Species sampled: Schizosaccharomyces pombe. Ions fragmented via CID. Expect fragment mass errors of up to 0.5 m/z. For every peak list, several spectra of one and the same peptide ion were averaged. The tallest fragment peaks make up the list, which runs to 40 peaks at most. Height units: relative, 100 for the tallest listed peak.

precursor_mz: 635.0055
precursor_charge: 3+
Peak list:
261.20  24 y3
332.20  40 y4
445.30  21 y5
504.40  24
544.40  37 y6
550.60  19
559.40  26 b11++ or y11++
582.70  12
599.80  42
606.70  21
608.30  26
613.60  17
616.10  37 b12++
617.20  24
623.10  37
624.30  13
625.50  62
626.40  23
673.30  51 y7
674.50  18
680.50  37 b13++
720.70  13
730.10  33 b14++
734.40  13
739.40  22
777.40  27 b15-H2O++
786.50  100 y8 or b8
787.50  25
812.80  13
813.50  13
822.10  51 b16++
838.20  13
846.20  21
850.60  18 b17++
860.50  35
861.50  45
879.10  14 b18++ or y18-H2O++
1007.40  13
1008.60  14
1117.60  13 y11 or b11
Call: KVLESAASDSEIEVLAGGK - 99%
PTMs: none; Cleavages seen: 6 of 18; From protein: Probable delta-1-pyrroline-5-carboxylate dehydrogenase (SPBC24C6.04, O74766); Organism: Schizosaccharomyces pombe